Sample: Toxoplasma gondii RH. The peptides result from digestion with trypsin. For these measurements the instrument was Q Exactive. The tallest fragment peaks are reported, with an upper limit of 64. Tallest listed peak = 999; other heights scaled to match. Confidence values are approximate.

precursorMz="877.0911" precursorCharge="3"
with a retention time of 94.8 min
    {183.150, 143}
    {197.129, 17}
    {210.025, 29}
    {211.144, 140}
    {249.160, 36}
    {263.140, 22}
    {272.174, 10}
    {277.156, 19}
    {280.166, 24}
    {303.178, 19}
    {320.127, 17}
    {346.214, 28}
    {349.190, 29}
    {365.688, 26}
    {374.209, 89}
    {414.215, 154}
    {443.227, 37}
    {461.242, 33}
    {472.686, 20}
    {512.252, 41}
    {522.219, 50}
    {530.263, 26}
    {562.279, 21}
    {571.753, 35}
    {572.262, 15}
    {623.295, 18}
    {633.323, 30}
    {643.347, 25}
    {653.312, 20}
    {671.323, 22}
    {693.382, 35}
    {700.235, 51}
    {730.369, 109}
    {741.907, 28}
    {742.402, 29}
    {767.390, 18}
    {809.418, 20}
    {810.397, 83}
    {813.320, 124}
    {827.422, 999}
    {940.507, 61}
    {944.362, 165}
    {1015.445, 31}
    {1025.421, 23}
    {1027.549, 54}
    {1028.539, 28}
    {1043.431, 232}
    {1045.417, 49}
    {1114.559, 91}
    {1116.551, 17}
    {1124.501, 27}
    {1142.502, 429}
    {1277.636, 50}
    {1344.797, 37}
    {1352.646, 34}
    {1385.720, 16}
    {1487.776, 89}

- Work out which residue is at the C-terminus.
  Arginine, written R.

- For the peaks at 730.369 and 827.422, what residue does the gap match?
  gap=97.053; residue=proline (P); residue mass=97.053

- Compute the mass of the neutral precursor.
  Using (m/z − 1.00728) × 3, the mass is 2628.251 Da.

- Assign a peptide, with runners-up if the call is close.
  HSEC[Carbamidomethyl]GELMVVPLYSSLPPAMQQR - 0.99

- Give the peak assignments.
    303.178 y2+
  562.279 y4+
  730.369 y6+
  365.688 y6++
  827.422 y7+
  414.215 y7++
  940.507 y8+
  1277.636 y11+
  1487.776 y13+
  700.235 b6+
  813.320 b7+
  944.362 b8+
  472.686 b8++
  1043.431 b9+
  522.219 b9++
  1142.502 b10+
  571.753 b10++
  1352.646 b12+
  810.397 y7-NH3+
  1025.421 b9-H2O+
  1124.501 b10-H2O+
  183.150 int PL-CO
  197.129 int VP
  211.144 int PL
  249.160 int LY-CO
  277.156 int LY
  374.209 int PLY
  461.242 int PLYS
  653.312 int PPAMQQ